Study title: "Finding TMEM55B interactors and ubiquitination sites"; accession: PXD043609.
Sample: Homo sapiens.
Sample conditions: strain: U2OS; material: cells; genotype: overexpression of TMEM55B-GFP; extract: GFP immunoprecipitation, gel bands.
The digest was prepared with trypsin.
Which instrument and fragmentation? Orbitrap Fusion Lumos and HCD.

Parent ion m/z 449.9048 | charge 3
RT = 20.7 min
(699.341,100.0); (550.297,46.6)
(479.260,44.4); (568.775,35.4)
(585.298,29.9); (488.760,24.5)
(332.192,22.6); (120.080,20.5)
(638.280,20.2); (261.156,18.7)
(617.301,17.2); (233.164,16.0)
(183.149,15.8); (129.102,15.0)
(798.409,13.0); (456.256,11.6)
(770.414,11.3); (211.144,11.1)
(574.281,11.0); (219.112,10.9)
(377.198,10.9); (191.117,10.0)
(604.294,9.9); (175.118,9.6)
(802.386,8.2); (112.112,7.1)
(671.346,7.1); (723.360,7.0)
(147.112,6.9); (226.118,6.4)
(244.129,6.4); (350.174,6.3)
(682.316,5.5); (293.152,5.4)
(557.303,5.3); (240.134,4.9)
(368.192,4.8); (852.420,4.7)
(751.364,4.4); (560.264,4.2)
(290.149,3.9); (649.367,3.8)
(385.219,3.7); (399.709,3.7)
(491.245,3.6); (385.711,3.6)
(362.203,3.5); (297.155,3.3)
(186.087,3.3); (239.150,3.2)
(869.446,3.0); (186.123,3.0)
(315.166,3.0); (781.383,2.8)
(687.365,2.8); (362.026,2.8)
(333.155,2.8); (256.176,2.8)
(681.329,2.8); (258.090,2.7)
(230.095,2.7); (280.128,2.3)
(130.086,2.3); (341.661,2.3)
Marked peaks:
147.112,y1
261.156,y2
332.192,y3
479.260,y4
240.134,y4^2
550.297,y5
649.367,y6
256.176,b2
385.219,b3
456.256,b4
585.298,b5
293.152,b5^2
699.341,b6
350.174,b6^2
798.409,b7
399.709,b7^2
869.446,b8
129.102,y1-H2O
130.086,y1-NH3
244.129,y2-NH3
315.166,y3-NH3
239.150,b2-NH3
120.080,b2-NH3^2
368.192,b3-NH3
681.329,b6-H2O
682.316,b6-NH3
341.661,b6-NH3^2
781.383,b7-NH3
852.420,b8-NH3
557.303,a5
671.346,a6
770.414,a7
186.087,AN internal
191.117,AF-CO internal
219.112,AF internal
290.149,AFA internal
333.155,FAN internal
What it could be:
  VREAENVAFANK | 99%
Theoretical neutral mass: 1346.6943 Da | Error: -1.3 ppm | Explained intensity: 65% | From protein: E3 ubiquitin-protein ligase RNF213 (RNF213, Q63HN8) | Protein positions: 2464-2475 | Species: Homo sapiens | Residues whose order the peaks leave open: V1-R2